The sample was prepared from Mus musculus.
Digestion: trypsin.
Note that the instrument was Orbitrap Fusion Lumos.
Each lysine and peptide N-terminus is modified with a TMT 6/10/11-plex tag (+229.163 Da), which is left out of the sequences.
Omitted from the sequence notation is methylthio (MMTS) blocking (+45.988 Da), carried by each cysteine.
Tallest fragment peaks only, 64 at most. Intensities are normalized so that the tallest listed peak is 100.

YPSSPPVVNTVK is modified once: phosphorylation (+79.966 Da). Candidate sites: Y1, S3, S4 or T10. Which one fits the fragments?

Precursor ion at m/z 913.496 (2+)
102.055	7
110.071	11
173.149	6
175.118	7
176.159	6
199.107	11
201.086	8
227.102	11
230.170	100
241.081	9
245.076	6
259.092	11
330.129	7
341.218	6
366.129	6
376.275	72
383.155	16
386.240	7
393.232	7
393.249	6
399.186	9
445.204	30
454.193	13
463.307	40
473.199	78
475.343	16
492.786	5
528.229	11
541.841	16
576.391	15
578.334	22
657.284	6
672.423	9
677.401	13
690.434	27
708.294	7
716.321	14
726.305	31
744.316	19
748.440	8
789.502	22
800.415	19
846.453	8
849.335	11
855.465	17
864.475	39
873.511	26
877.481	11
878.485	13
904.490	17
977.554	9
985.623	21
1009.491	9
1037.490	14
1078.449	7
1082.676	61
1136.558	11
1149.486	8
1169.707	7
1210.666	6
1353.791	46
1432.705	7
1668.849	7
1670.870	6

Site: Y1. Peptide: Y(+79.97)PSSPPVVNTVK. Modification at Y1 explains b1 at 473.199, y11(2+) at 677.401 and y11 at 1353.791; modification at S3 does not. Y1 fits b1 at 473.199, y11(2+) at 677.401 and y11 at 1353.791; the alternative, S4, fails to. b1 at 473.199, y8 at 1082.676 and y11 at 1353.791: consistent with Y1, not with T10.

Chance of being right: 99%
Explained peaks: 230.170 (tag ion), 376.275 (y1), 393.249 (internal-PPVV), 445.204 (a1), 473.199 (b1), 475.343 (y2), 541.841 (y8(2+)), 576.391 (y3), 657.284 (b3), 672.423 (y4-H2O), 677.401 (y11(2+)), 690.434 (y4), 716.321 (a4), 726.305 (b4-H2O), 744.316 (b4), 789.502 (y5), 904.490 (prec-H2O(2+)), 985.623 (y7), 1009.491 (a7), 1037.490 (b7), 1082.676 (y8), 1136.558 (b8), 1169.707 (y9), 1353.791 (y11), 1432.705 (b11-H2O)